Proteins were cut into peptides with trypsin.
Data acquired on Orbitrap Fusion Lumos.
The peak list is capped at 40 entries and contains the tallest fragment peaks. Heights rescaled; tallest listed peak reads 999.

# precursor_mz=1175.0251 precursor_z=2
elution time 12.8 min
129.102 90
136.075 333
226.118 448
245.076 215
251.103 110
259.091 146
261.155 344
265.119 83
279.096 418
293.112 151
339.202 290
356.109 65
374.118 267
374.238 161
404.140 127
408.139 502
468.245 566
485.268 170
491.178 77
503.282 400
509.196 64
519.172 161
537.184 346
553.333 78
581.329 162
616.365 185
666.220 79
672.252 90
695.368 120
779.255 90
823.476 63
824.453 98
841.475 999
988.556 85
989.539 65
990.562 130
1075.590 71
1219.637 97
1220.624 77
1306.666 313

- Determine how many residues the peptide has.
  20 residues in total.

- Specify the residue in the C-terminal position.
  Lysine (K)

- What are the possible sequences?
  #1 YDEEYEDVSGSSFPQIEINK - 99%

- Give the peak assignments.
  841.475 -> y7, 468.245 -> int. PQIE, 408.139 -> b3, 226.118 -> int. PQ, 279.096 -> b2, 503.282 -> y4, 537.184 -> b4, 261.155 -> y2, 136.075 -> imm. Y, 1306.666 -> y12, 339.202 -> int. PQI, 374.118 -> int. DEE, 245.076 -> int. DE, 616.365 -> y5, 485.268 -> y4-H2O, 581.329 -> int. PQIEI, 374.238 -> y3, 519.172 -> b4-H2O, 293.112 -> int. EY, 259.091 -> int. EE, 695.368 -> int. PQIEIN, 251.103 -> a2, 824.453 -> y7-NH3, 1219.637 -> y11, 129.102 -> y1-H2O, 988.556 -> y8, 265.119 -> int. EY-CO, 1075.590 -> y9, 356.109 -> int. DEE-H2O, 823.476 -> y7-H2O

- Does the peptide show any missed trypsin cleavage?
  Missed cleavages: none.